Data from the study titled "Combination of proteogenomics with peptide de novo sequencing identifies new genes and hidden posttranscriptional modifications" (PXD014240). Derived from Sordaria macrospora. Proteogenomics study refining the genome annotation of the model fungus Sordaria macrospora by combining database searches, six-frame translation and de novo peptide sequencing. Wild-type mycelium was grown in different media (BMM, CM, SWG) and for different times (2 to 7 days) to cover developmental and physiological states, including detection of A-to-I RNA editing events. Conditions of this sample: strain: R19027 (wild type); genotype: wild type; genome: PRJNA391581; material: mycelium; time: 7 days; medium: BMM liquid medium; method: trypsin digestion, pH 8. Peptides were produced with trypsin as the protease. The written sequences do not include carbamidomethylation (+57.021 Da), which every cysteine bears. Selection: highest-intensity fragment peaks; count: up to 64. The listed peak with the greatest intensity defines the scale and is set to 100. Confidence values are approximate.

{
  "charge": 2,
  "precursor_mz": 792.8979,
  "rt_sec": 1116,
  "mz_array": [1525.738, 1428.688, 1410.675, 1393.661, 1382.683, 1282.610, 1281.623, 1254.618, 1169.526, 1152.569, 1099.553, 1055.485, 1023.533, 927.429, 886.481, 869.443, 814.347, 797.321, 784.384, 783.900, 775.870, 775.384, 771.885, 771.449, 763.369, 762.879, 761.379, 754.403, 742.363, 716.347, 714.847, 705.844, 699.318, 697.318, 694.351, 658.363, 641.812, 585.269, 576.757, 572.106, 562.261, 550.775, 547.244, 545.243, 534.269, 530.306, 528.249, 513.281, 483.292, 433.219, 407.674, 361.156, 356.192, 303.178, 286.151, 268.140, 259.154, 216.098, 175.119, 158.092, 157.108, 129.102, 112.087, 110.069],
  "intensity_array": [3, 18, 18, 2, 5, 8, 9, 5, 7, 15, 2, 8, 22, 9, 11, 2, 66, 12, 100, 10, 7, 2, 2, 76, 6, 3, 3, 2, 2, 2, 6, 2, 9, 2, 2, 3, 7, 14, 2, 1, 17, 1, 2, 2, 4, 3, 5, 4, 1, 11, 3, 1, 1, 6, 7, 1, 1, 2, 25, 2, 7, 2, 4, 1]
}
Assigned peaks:
* 110.07 = imm(H)
* 112.09 = imm(R-NH3)
* 157.11 = y1-H2O
* 158.09 = y1-NH3
* 175.12 = y1
* 286.15 = y2-NH3
* 303.18 = y2
* 356.19 = int(IQN)
* 407.67 = b6++
* 433.22 = b3
* 513.28 = y4-NH3
* 528.25 = b8++
* 530.31 = y4
* 534.27 = a4
* 562.26 = b4
* 576.76 = b9-NH3++
* 585.27 = b9++
* 641.81 = b10++
* 658.36 = y5
* 699.32 = b5
* 705.84 = b11++
* 714.85 = y11++
* 771.45 = y6
* 783.90 = precursor-H2O++
* 784.38 = precursor-NH3++
* 797.32 = b6-NH3
* 814.35 = b6
* 869.44 = y7-NH3
* 886.48 = y7
* 927.43 = b7
* 1023.53 = y8
* 1055.49 = b8
* 1152.57 = y9
* 1169.53 = b9
* 1254.62 = a10
* 1281.62 = y10
* 1282.61 = b10
* 1382.68 = a11
* 1393.66 = b11-NH3
* 1410.68 = b11
* 1428.69 = y11
Rank 1: RFEEHDIQNLQR - 99%
PTMs: none | Molecular formula: C67H105N23O22 | Theoretical neutral mass: 1583.7805 Da | Error: +0.5 ppm | Explained intensity: 91% | Organism: Sordaria macrospora